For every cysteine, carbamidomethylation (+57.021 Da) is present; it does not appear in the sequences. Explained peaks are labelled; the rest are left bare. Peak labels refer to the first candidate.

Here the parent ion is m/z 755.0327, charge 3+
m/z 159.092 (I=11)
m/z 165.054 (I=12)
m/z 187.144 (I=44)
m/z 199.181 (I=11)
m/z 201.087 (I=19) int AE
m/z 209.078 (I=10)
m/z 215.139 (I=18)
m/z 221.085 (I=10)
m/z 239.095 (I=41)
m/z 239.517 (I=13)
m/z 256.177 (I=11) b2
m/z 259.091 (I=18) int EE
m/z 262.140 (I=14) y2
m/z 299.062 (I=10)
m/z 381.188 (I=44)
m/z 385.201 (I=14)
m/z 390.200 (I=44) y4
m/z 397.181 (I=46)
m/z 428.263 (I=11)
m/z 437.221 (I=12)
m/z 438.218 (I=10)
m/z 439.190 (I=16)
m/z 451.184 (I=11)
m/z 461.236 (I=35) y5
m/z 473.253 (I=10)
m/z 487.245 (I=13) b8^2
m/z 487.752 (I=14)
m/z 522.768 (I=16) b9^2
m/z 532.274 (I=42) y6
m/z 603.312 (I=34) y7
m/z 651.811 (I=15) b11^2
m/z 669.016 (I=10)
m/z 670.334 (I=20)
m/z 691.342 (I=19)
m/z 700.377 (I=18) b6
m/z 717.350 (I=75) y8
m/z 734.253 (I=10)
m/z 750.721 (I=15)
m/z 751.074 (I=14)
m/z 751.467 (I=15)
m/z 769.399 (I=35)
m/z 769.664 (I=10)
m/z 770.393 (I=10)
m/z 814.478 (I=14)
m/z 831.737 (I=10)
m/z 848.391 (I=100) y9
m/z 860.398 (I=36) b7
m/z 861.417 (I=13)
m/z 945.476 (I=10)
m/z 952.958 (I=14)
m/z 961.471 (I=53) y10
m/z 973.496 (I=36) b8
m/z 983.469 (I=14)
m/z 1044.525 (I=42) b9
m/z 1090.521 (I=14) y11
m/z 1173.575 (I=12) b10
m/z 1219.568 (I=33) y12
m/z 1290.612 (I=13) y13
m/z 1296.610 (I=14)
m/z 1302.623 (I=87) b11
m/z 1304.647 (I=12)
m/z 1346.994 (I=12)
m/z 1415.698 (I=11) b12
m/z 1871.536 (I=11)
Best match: VRPFAECLAEEIMNAAAGADK - secure, 99%
PTMs: only the fixed ones | Molecular formula: C96H155N27O32S2 | Precursor error: -0.4 ppm | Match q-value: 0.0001 | Precursor neutral mass: 2262.076 Da | Order not fixed by the main ion series: V1-R2, P3-E6, G18-A19, D20-K21

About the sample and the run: The sample under study is from Giardia lamblia ATCC 50803. Conditions of this sample: material: trophozoite cells; medium: TYI-S-33; strain: WB-C6; genotype: parental, metronidazole sensitive. Enzyme: trypsin. Fragmentation was carried out by HCD, with Q Exactive Plus as the instrument.